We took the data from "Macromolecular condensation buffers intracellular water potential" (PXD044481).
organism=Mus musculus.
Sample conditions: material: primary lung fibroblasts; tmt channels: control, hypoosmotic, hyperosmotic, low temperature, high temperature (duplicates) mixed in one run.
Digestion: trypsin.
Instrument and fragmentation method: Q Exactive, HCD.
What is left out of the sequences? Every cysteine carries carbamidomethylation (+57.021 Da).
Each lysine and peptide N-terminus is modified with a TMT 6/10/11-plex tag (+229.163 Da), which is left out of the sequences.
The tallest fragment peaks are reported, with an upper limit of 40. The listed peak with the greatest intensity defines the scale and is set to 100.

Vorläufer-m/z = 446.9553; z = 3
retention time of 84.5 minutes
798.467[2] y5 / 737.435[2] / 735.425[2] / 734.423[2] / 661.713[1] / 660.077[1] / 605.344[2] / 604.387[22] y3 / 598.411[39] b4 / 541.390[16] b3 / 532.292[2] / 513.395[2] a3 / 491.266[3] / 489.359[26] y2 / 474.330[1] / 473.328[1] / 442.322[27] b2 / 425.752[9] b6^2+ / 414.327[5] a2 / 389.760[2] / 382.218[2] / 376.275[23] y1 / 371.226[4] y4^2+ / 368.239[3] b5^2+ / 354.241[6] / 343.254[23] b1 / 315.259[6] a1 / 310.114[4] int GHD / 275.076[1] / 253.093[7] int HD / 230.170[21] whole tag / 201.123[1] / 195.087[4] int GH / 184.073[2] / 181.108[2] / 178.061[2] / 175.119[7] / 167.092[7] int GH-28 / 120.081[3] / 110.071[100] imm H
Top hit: LVVGHDLK (99%)
Mods: only the fixed ones | Formula: C56[13C]8H109N13[15N]2O15 | Error: +0.3 ppm | Explained intensity: 88% | Bond coverage: 7 of 7 | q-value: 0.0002 | From protein: Interferon-stimulated gene 20 kDa protein (Isg20, Q9JL16) | Position in protein: 85-92 | Organism: Mus musculus